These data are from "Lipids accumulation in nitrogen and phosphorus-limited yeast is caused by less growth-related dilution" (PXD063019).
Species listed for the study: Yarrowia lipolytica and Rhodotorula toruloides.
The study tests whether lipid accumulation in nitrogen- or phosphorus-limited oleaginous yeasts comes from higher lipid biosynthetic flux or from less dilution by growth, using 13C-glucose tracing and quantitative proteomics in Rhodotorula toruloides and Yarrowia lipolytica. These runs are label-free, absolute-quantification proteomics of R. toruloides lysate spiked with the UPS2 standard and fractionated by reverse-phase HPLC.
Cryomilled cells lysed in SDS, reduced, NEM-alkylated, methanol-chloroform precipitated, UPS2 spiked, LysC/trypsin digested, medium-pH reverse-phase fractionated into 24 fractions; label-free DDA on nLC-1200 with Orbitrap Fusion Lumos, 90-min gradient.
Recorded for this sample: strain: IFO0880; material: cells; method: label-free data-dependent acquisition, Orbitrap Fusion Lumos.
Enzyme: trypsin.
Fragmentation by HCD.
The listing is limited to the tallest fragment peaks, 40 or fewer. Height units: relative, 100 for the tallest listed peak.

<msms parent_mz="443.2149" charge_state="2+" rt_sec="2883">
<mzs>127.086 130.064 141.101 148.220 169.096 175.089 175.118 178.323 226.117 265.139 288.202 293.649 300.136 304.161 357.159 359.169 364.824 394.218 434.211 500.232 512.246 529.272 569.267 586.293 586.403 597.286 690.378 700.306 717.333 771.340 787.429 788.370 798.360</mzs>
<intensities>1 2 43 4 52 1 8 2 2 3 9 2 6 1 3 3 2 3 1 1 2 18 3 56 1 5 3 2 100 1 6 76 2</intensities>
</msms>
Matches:
  PAMGPQER - 0.99
Mods: none
Elemental formula: C36H60N12O12S
Monoisotopic mass: 884.4174 Da
Matched intensity: 90%
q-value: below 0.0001
Cleavage: one end was not made by the enzyme
Fragment assignments: a2 = 141.101, b2 = 169.096, y1 = 175.118, internal PQ = 226.117, y4^2 = 265.139, y5^2 = 293.649, b3 = 300.136, y2 = 304.161, b4 = 357.159, y6^2 = 359.169, parent-H2O^2 = 434.211, y4-NH3 = 512.246, y4 = 529.272, y5-NH3 = 569.267, y5 = 586.293, y6-NH3 = 700.306, y6 = 717.333, y7-NH3 = 771.340, y7 = 788.370